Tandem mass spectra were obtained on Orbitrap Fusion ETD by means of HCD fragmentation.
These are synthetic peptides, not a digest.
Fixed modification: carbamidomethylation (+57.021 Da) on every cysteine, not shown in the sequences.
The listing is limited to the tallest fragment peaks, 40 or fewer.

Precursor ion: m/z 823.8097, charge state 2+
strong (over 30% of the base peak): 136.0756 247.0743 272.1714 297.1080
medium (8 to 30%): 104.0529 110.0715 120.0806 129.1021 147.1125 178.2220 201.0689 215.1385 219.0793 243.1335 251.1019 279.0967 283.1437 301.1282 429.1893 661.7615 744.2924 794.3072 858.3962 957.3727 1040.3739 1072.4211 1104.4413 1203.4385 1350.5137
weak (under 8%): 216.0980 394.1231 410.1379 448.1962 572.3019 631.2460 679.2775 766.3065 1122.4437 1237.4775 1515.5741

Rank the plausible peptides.
1. MDYDSYQHYFYD (0.99)

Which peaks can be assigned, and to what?
297.1080 [y2] | 744.2924 [y5] | 1122.4437 [y8] | 1237.4775 [y9] | 1515.5741 [y11] | 247.0743 [b2] | 410.1379 [b3] | 1040.3739 [b8] | 1203.4385 [b9] | 1350.5137 [b10] | 279.0967 [y2-H2O] | 1104.4413 [y8-H2O] | 219.0793 [a2] | 251.1019 [int. SY] | 301.1282 [int. HY] | 394.1231 [int. DYD] | 429.1893 [int. YQH] | 448.1962 [int. HYF] | 104.0529 [imm. M] | 110.0715 [imm. H] | 120.0806 [imm. F] | 136.0756 [imm. Y]

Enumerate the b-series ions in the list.
b2, b3, b8, b9 and b10.

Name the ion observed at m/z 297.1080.
m/z 297.1080 is identified as y2, representing the last 2 residues (YD), charge 1+.

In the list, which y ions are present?
y2, y5, y8, y9 and y11.

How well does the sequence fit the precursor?
Calculated m/z 823.8088 implies an error of +1.0 ppm.